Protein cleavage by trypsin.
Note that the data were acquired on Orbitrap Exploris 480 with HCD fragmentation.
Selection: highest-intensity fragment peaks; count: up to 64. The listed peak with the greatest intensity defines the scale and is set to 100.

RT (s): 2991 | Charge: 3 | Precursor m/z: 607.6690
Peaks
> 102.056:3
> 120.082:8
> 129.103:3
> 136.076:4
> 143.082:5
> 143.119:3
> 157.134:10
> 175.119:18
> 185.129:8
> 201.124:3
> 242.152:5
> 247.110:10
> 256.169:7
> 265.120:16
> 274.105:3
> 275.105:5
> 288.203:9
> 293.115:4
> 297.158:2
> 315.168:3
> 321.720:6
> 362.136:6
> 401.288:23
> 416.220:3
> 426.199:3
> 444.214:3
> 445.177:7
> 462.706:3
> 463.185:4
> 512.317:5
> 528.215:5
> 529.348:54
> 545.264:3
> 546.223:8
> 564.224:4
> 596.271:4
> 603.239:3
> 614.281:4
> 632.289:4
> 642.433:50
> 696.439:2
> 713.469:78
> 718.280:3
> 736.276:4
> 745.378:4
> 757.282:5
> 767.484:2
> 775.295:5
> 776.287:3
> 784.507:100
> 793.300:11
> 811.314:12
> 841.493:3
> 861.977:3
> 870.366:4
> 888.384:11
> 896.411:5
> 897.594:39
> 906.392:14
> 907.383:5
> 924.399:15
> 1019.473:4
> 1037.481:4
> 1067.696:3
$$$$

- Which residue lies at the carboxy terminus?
  R (arginine).

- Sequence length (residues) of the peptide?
  Residues: 17.

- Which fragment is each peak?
  175.12 y(1)+; 288.20 y(2)+; 401.29 y(3)+; 529.35 y(4)+; 642.43 y(5)+; 321.72 y(5)++; 713.47 y(6)+; 784.51 y(7)+; 897.59 y(8)+; 1067.70 y(10)+; 293.12 b(2)+; 811.31 b(8)+; 924.40 b(9)+; 1037.48 b(10)+; 512.32 y(4)-NH3+; 696.44 y(6)-NH3+; 767.48 y(7)-NH3+; 275.11 b(2)-H2O+; 362.14 b(3)-H2O+; 463.19 b(4)-H2O+; 736.28 b(7)-H2O+; 793.30 b(8)-H2O+; 906.39 b(9)-H2O+; 1019.47 b(10)-H2O+; 102.06 a(1)+; 265.12 a(2)+; 143.08 int(AA); 157.13 int(LA-CO); 185.13 int(LA); 242.15 int(LQ); 274.11 int(TGD); 136.08 immonium Y

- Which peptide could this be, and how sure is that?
  EYSTTGDGLLAALQILR
P(correct): 99%

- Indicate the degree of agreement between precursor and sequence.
  Computed m/z 607.6633, giving +9.4 ppm error.

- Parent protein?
  Phosphoglucosamine mutase (glmM, Q72CK1, Nitratidesulfovibrio vulgaris), residues 338 to 354.

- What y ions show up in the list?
  y1, y2, y3, y4, y5, y6, y7, y8 and y10.